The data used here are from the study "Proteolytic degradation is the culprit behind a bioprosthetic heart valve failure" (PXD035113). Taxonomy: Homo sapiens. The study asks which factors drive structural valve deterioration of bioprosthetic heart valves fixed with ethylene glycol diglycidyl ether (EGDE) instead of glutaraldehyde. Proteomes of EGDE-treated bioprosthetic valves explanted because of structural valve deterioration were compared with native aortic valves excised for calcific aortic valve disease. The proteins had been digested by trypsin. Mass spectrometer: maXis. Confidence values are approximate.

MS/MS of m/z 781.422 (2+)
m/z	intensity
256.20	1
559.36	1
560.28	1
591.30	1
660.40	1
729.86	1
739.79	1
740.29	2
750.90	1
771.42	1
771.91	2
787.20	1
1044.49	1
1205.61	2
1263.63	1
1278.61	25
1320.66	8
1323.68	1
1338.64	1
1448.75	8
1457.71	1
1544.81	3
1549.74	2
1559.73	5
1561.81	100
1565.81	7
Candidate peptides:
#1 IKGC[Carbamidomethyl]TDNLTLTVAR (90%)
Calculated monoisotopic mass: 1560.8294 Da | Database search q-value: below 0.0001 | Protein: PDZ and LIM domain protein 1 (PDLIM1, O00151) | Protein positions: 70-83 | Stretches of unproven order: C4-T5, D6-L8, T9-R14
Fragment ions:
  560.28 b5
  660.40 y6
  1263.63 y11
  1320.66 y12
  1448.75 y13